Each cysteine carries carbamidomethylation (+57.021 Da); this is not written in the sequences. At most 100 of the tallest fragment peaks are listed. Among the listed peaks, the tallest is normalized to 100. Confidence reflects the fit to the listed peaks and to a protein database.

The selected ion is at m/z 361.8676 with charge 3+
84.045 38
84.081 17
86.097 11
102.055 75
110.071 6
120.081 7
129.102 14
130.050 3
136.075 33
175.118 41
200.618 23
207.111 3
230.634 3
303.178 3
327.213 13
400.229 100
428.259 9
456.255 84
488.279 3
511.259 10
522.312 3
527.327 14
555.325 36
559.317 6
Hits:
1. RGLEVEPQR - confident, 99%
PTMs: none | Theoretical neutral mass: 1082.5833 Da | Error: -2.1 ppm | Intensity explained: 82% | Cleavages seen: 6 of 8 | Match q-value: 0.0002 | From protein: Glycosyl transferase (PP_1786, Q88LZ0) | Position in protein: 175-183 | Observed mass: 1082.581 Da
Assigned peaks: {"y1+": 175.118, "y2+": 303.178, "y3+": 400.229, "y3++": 200.618, "b3+": 327.213, "b4+": 456.255, "b5+": 555.325, "y4-H2O+": 511.259, "a4+": 428.259, "a5+": 527.327, "imm(E-H2O)": 84.045, "imm(L/I)": 86.097, "imm(E)": 102.055}

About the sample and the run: This sample is of Pseudomonas putida KT2440 origin. Sample conditions: strain: PaW85 (KT2440 isogenic); material: whole cells; genotype: rluA deletion; medium: M9 glucose + casamino acids; time: mid-log phase. The proteins had been digested by trypsin. For these measurements the instrument was LTQ Orbitrap XL.